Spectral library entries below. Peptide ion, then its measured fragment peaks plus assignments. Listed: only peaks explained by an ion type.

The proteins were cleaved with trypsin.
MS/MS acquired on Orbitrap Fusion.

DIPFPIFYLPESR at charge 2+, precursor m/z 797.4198
120.081	36	F immonium
136.076	17	Y immonium
175.118	5	y(1)
183.149	21	int. IP-CO
201.123	24	a(2)
211.145	27	int. IP
217.133	39	int. PF-CO
229.118	14	b(2)
245.128	17	int. PF
262.151	7	y(2)
326.171	11	b(3)
358.212	5	int. IPF
488.247	26	y(4)
561.304	20	y(9)^2
601.328	9	y(5)
764.392	29	y(6)
911.462	64	y(7)
1024.543	14	y(8)
1121.599	100	y(9)
1268.666	8	y(10)
1365.715	8	y(11)
Estimated confidence: 99%

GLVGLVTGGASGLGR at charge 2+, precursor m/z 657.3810
143.118	24	a(2)
158.092	1	y(1)-NH3
171.113	16	b(2)
173.128	3	int. VT-CO
175.119	11	y(1)
201.123	4	int. VT
215.114	1	y(2)-NH3
228.134	7	int. GLG
232.140	2	y(2)
252.170	1	b(3)-H2O
270.181	13	b(3)
299.207	8	a(4)
327.202	16	b(4)
328.197	2	y(3)-NH3
402.245	2	y(4)
412.291	16	a(5)
428.735	2	y(10)-H2O^2
440.287	6	b(5)
472.252	3	y(5)-NH3
489.277	6	y(5)
560.316	2	y(6)
617.336	12	y(7)
674.357	46	y(8)
757.393	4	y(9)-H2O
758.373	3	y(9)-NH3
775.405	100	y(9)
856.460	5	y(10)-H2O
874.473	73	y(10)
987.556	9	y(11)
1044.578	40	y(12)
1143.644	4	y(13)
Estimated confidence: 99%

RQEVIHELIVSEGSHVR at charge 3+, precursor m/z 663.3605
175.119	7	y(1)
239.114	1	int. HE-CO
249.097	1	int. HE-H2O
267.109	5	int. HE
274.188	1	y(2)
380.192	1	int. IHE
382.214	48	b(6)^2
414.208	3	b(3)
438.221	4	b(7)-NH3^2
446.735	100	b(7)^2
485.285	3	a(4)
503.277	37	b(8)^2
513.277	11	b(4)
538.270	1	y(5)-NH3
555.299	14	y(5)
559.818	6	b(9)^2
598.367	12	a(5)
626.361	47	b(5)
666.337	1	y(6)-H2O
684.342	8	y(6)
735.427	3	a(6)
753.362	1	y(7)-H2O
754.350	4	y(7)-NH3
763.419	8	b(6)
771.373	40	y(7)
852.433	3	y(8)-H2O
853.420	4	y(8)-NH3
870.442	45	y(8)
892.462	8	b(7)
977.556	1	a(8)
983.526	23	y(9)
1005.543	4	b(8)
1096.608	13	y(10)
1225.652	7	y(11)
Estimated confidence: 99%

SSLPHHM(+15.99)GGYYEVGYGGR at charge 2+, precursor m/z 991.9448
136.075	12	Y immonium
175.071	5	b(2)
175.119	14	y(1)
270.146	19	b(3)-H2O
288.156	9	b(3)
289.161	12	y(3)
372.177	24	int. PHH
385.209	6	b(4)
452.224	5	y(4)
492.219	5	y(5)-NH3
494.270	19	a(5)
504.255	5	b(5)-H2O
509.247	27	y(5)
522.266	36	b(5)
608.315	35	y(6)
631.331	45	a(6)
641.314	6	b(6)-H2O
659.325	25	b(6)
699.314	43	y(13)-CH4SO^2
699.817	58	y(13)-CH4SO^2 M+1
731.316	29	y(13)^2
737.357	11	y(7)
767.845	16	y(14)-CH4SO^2
799.842	13	y(14)^2
816.370	37	y(15)-CH4SO^2
816.872	55	y(15)-CH4SO^2 M+1
839.862	6	y(15)-NH3^2
848.371	20	y(15)^2
900.421	17	y(8)
959.945	23	parent-CH4SO^2
1120.500	16	y(10)
1177.526	85	y(11)
1260.562	100	y(12)-CH4SO
1324.561	14	y(12)
1325.557	14	y(12) M+1
1397.623	57	y(13)-CH4SO
1398.621	69	y(13)-CH4SO M+1
1461.611	14	y(13)
1534.680	10	y(14)-CH4SO
1535.683	13	y(14)-CH4SO M+1
Estimated confidence: 99%

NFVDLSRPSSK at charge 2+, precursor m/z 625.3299
120.081	48	F immonium
129.102	35	y(1)-H2O
130.086	8	y(1)-NH3
147.113	6	y(1)
234.123	92	a(2)
262.118	38	b(2)
361.186	7	b(3)
418.230	8	y(4)
494.773	7	y(9)^2
661.362	14	y(6)
774.441	47	y(7)
871.461	5	y(8)-H2O
889.472	100	y(8)
970.534	5	y(9)-H2O
988.542	74	y(9)
Estimated confidence: 99%